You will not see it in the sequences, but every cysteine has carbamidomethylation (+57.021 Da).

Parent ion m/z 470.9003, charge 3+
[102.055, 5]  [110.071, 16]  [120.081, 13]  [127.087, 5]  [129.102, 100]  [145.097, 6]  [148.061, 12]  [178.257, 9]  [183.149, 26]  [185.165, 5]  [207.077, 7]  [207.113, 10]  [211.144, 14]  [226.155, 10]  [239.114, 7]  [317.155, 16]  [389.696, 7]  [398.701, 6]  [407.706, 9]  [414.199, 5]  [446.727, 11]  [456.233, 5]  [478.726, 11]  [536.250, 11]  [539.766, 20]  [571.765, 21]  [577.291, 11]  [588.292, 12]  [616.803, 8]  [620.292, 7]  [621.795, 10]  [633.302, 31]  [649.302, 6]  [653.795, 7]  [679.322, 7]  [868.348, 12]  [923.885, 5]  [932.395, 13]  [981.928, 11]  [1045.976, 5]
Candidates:
  GKSMFAGVPTMRE (90%)
PTMs: none | Elemental formula: C60H99N17O18S2 | Mass error: -0.3 ppm | Cleavages seen: 4 of 12 | Protein's organism: Homo sapiens | Observed mass: 1409.679 Da
Interpreted peaks: {"633.302": "y5+", "317.155": "y5++", "120.081": "Imm-F", "148.061": "y1+", "536.250": "y4+", "679.322": "b7+", "389.696": "b8++", "102.055": "Imm-E"}

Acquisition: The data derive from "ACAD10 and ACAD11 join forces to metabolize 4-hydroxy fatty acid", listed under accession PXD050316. The sample was sourced from Homo sapiens. Experimental condition: material: cell lysate affinity pull-down; extract: anti-HA pull-down. Protease used: Glu-C. Instrument and fragmentation method: Orbitrap Fusion Lumos, HCD.